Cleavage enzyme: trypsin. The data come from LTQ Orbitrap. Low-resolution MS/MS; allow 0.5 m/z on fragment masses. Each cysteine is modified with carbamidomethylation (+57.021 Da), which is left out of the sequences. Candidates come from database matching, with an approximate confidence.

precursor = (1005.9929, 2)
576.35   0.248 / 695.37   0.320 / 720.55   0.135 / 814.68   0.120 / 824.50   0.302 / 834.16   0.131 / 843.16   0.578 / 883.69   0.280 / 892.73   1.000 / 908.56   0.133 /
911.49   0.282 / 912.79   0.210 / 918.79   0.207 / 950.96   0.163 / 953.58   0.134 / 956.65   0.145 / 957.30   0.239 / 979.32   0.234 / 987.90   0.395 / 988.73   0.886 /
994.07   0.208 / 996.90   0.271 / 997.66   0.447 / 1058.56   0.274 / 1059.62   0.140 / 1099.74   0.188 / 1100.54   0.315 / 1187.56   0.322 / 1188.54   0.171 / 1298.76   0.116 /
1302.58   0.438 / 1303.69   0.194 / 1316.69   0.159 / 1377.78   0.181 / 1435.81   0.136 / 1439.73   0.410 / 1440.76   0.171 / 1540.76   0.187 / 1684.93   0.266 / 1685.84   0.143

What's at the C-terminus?
Arginine, written R.

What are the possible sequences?
NIVGSTHDEFSELSNSIR[+6.0201]
Conf.: 99%

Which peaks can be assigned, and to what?
y6 (695.37) | y12^2 (720.55) | y14^2 (814.68) | y7 (824.50) | y15-H2O^2 (834.16) | y15^2 (843.16) | y16-H2O^2 (883.69) | y16^2 (892.73) | y8 (911.49) | b9 (953.58) | prec-H2O^2 (996.90) | y9 (1058.56) | y9 iso1 (1059.62) | b10 (1100.54) | y10 or b11 (1187.56) | y11 (1302.58) | y11 iso1 (1303.69) | b12 (1316.69) | y12 (1439.73) | y12 iso1 (1440.76) | y13 (1540.76) | y15 (1684.93) | y15 iso1 (1685.84)

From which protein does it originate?
Large ribosomal subunit protein uL29m (MRPL4, P36517), residues 129 to 146.

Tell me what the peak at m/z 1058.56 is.
For m/z 1058.56, the assignment is y9: the last 9 residues (FSELSNSIR), charge 1+.

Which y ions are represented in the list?
y6, y7, y8, y9, y11, y12, y13, y14, y15 and y16.

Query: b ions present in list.
b9, b10 and b12.